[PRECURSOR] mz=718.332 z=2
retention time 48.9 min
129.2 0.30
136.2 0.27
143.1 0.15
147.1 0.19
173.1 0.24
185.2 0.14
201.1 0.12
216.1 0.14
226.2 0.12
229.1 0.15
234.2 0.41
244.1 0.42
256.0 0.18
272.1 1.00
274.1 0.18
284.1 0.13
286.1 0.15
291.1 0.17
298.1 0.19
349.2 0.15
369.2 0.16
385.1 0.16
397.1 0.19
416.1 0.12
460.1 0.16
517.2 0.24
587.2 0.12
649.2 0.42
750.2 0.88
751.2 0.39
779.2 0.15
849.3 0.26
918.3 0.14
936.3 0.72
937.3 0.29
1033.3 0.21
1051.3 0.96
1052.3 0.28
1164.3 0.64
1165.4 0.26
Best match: DGVLDSVTD[Carbamidomethyl]QDSK
Reliability: 65%
Competing matches: DGVLDSVTDQD[Carbamidomethyl]SK (10%); something unlisted (25%)
The site of the modification is ambiguous.
Precursor neutral mass: 1434.649 Da
Identified fragments, assuming the first: 147.1 y1 | 234.2 y2 | 349.2 y3 | 649.2 y5 | 750.2 y6 | 849.3 y7 | 936.3 y8 | 1051.3 y9 | 1164.3 y10 | 173.1 b2 | 272.1 b3 | 385.1 b4 | 587.2 b6 | 129.2 y1-H2O | 216.1 y2-H2O | 918.3 y8-H2O | 1033.3 y9-H2O | 517.2 y9-H2O++ | 244.1 a3 | 751.2 y6 isotope | 937.3 y8 isotope | 1052.3 y9 isotope | 1165.4 y10 isotope

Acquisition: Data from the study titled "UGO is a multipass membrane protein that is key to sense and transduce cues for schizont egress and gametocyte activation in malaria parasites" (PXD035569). The biological material was derived from Plasmodium berghei ANKA. Recorded for this sample: strain: ANKA; material: purified gametocytes; extract: co-immunoprecipitation, on-bead trypsin digest. The digest was prepared with trypsin. Analysis was carried out on Orbitrap Fusion Lumos. The fragment scans are low resolution (about ±0.5 m/z).